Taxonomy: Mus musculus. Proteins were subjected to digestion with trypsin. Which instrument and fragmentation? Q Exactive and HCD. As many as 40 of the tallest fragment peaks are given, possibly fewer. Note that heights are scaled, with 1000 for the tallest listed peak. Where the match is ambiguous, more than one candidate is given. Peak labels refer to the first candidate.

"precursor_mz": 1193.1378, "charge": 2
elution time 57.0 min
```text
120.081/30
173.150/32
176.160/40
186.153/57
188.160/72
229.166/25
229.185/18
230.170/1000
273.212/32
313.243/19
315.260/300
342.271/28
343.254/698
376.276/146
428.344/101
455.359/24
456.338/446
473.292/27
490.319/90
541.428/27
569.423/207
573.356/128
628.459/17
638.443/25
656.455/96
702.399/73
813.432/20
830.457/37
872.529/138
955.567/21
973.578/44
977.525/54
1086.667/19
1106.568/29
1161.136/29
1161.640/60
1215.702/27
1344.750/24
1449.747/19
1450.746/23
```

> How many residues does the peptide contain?
The peptide has 16 residues.

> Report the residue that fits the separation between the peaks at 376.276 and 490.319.
They sit 114.043 apart, and that matches asparagine (N) (residue mass 114.043).

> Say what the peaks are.
* 376.276 = y1 +K(+229.16)
* 490.319 = y2 +N
* 343.254 = b1 +(+229.16)-L
* 456.338 = b2 +I
* 569.423 = b3 +L
* 656.455 = b4 +S
* 872.529 = b6 +TD
* 973.578 = b7 +T
* 1086.667 = b8 +L
* 1215.702 = b9 +E
* 1344.750 = b10 +E
* 473.292 = y2-NH3
* 573.356 = y3-CH4SO
* 702.399 = y4-CH4SO
* 830.457 = y5-CH4SO
* 977.525 = y6-CH4SO
* 1106.568 = y7-CH4SO
* 1449.747 = y10-CH4SO
* 638.443 = b4-H2O
* 955.567 = b7-H2O
* 315.260 = a1
* 428.344 = a2
* 541.428 = a3
* 628.459 = a4
* 1161.136 = parent-CH4SO^2
* 120.081 = Imm-F
* 230.170 = whole tag
* 1161.640 = parent-CH4SO^2 13C
* 1450.746 = y10-CH4SO 13C

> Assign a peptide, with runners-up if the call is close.
(+229.16)-LILSTDTLEEFQEM(+15.99)NK(+229.16)
Probability correct: 99%

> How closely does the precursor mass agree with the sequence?
Calc. m/z 1193.1348, error +2.5 ppm.

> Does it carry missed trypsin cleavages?
No site was missed.